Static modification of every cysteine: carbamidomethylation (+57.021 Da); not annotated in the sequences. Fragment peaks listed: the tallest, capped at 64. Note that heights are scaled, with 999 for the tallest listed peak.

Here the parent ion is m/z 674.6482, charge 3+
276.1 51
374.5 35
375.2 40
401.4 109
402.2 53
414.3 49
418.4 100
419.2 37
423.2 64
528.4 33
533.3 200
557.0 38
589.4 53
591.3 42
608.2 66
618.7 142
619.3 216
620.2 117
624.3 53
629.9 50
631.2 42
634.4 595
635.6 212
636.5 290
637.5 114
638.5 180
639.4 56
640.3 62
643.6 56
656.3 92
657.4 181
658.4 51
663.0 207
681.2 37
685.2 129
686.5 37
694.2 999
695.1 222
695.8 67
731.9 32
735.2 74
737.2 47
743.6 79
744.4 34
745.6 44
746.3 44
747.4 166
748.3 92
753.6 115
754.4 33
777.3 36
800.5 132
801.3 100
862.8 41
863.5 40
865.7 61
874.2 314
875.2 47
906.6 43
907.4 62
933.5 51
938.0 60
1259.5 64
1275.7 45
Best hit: CDFNVPLKDGEITDENR, 0.99
PTMs: only the fixed ones | Theoretical neutral mass: 2020.9160 Da | Matched intensity: 58% | Bonds covered: 9 of 16 | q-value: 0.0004 | Protein: Phosphoglycerate kinase (pgk, A0A136WDD3) | Protein positions: 21-37 | Residues the ladder does not order: C1-D2, P6-D9, G10-E11, E15-R17
Peak annotations:
276.1	b2
401.4	y3-NH3
418.4	y3
419.2	y3 iso1
423.2	b3
533.3	y4
619.3	b5-NH3
620.2	b5-NH3 iso1
634.4	y5
635.6	y5 iso1
636.5	b5 or y11-H2O^2
638.5	b11^2
694.2	y12^2
743.6	y13^2
745.6	b13^2
747.4	y6
748.3	y6 iso1
800.5	y14^2
874.2	y15^2
933.5	y8
1275.7	b11

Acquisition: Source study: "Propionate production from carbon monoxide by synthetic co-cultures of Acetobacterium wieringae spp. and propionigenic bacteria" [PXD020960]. Species in the dataset: Acetobacterium wieringae and Anaerotignum neopropionicum DSM 3847. The digestion used trypsin. Precursors were fragmented using CID; instrument: LTQ Orbitrap. Fragment m/z values are accurate only to about 0.5.